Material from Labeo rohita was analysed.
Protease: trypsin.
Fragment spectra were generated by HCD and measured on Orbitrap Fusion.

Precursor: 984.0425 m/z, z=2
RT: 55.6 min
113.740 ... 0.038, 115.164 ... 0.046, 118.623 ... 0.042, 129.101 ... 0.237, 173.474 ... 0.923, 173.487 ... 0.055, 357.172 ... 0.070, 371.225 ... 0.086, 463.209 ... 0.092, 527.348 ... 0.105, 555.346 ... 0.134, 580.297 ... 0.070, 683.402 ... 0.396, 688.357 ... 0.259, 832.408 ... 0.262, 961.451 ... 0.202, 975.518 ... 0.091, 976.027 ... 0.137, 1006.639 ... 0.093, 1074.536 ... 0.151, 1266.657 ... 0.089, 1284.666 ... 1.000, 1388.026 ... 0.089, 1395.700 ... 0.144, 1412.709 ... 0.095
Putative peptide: LKEALQPLLEGSPTGSQAK (probable, 90%)
Modified residues: none | Calculated mass: 1966.0735 Da | Share of listed intensity explained: 67% | Cleavages seen: 7 of 18 | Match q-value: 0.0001 | Observed mass: 1966.070 Da
Identified fragments: 1284.666: y_13 | 683.402: b_6 | 832.408: y_9 | 688.357: y_7 | 129.101: y_1-H2O | 961.451: y_10 | 1074.536: y_11 | 1395.700: y_14-NH3 | 976.027: precursor-NH3 2+ M+1 | 555.346: b_5 | 527.348: a_5 | 975.518: precursor-NH3 2+ | 1266.657: y_13-H2O | 371.225: b_3